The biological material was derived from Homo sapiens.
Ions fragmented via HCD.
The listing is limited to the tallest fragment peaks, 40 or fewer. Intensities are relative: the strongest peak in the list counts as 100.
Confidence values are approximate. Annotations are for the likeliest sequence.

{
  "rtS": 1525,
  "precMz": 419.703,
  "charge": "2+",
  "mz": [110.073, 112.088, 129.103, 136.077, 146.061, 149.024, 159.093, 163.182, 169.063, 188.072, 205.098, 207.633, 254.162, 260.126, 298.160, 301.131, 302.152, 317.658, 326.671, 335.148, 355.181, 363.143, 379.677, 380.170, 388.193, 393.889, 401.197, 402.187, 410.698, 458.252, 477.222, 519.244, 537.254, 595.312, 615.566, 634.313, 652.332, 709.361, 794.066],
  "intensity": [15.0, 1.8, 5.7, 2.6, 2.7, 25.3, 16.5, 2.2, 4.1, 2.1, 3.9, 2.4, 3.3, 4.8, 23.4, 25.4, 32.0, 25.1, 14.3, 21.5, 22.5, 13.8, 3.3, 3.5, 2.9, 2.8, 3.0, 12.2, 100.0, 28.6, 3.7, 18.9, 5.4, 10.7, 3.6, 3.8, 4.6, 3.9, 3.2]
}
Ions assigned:
| m/z | ion |
|---|---|
| 205.10 | y1 +W |
| 302.15 | y2 +P |
| 458.25 | y3 +R |
| 595.31 | y4 +H |
| 298.16 | y4++ |
| 652.33 | y5 +G |
| 326.67 | y5++ |
| 709.36 | y6 +G |
| 355.18 | y6++ |
| 537.25 | b5 |
| 634.31 | b6 +P |
| 317.66 | b6++ |
| 169.06 | b2-H2O |
| 363.14 | b4-H2O |
| 519.24 | b5-H2O |
| 260.13 | b5-H2O++ |
| 410.70 | p-H2O++ |
| 254.16 | internal-RP |
| 110.07 | imm(H) |
| 112.09 | imm(R-NH3) |
| 159.09 | imm(W) |
Proposed sequence: EGGHRPW
Assignment confidence: 0.99
Molecular formula: C37H51N13O10
Theoretical neutral mass: 837.3882 Da
From protein: Junctional sarcoplasmic reticulum protein 1 (JSRP1, Q96MG2)
Protein positions: 285-291
Species: Homo sapiens
Residues whose order the peaks leave open: none